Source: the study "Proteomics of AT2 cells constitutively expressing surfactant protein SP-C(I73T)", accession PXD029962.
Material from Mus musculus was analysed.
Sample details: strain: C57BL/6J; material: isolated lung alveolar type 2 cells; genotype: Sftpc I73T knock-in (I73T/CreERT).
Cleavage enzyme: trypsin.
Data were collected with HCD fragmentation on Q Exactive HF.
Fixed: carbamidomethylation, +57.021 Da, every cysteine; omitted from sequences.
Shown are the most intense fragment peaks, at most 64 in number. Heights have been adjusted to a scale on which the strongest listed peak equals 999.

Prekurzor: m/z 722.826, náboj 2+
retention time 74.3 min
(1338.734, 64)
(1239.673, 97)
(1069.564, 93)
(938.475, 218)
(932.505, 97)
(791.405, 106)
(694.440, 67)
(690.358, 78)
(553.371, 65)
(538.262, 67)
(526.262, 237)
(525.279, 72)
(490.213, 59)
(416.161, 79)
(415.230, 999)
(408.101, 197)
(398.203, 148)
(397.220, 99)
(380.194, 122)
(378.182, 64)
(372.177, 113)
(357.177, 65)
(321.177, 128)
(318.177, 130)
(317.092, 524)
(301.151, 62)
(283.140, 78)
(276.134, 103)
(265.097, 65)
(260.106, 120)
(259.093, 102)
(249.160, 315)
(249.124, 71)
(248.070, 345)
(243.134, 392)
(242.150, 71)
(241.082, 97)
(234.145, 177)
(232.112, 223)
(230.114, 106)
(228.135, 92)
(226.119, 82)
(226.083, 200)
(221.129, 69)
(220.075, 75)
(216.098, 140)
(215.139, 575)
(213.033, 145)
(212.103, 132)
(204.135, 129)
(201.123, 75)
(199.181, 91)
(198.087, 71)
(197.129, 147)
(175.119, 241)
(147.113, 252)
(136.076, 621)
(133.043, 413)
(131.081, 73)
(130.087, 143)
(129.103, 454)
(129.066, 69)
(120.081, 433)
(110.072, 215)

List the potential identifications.
SCCVFTFQPNGK (very strong, 99%)

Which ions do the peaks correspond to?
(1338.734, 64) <?>
(1239.673, 97) <?>
(1069.564, 93) <?>
(938.475, 218) <y8>
(932.505, 97) <?>
(791.405, 106) <y7>
(694.440, 67) <?>
(690.358, 78) <y6>
(553.371, 65) <?>
(538.262, 67) <?>
(526.262, 237) <y5-NH3>
(525.279, 72) <?>
(490.213, 59) <?>
(416.161, 79) <?>
(415.230, 999) <y4>
(408.101, 197) <b3>
(398.203, 148) <y4-NH3>
(397.220, 99) <y4-H2O>
(380.194, 122) <?>
(378.182, 64) <?>
(372.177, 113) <?>
(357.177, 65) <?>
(321.177, 128) <?>
(318.177, 130) <y3>
(317.092, 524) <?>
(301.151, 62) <y3-NH3>
(283.140, 78) <?>
(276.134, 103) <?>
(265.097, 65) <?>
(260.106, 120) <?>
(259.093, 102) <?>
(249.160, 315) <?>
(249.124, 71) <?>
(248.070, 345) <b2>
(243.134, 392) <?>
(242.150, 71) <?>
(241.082, 97) <?>
(234.145, 177) <?>
(232.112, 223) <?>
(230.114, 106) <?>
(228.135, 92) <?>
(226.119, 82) <?>
(226.083, 200) <?>
(221.129, 69) <?>
(220.075, 75) <a2>
(216.098, 140) <?>
(215.139, 575) <?>
(213.033, 145) <?>
(212.103, 132) <?>
(204.135, 129) <y2>
(201.123, 75) <?>
(199.181, 91) <?>
(198.087, 71) <?>
(197.129, 147) <?>
(175.119, 241) <?>
(147.113, 252) <y1>
(136.076, 621) <?>
(133.043, 413) <Imm-C(cam)>
(131.081, 73) <?>
(130.087, 143) <y1-NH3>
(129.103, 454) <y1-H2O>
(129.066, 69) <?>
(120.081, 433) <Imm-F>
(110.072, 215) <?>
Probably co-isolated: IEELNTQVAVHSEQIQISK/3 at m/z 722.72, with 234.15 y2, 243.13 b2, 372.18 b3, 932.51 y8, 1069.56 y9, 1239.67 y11, 1338.73 y12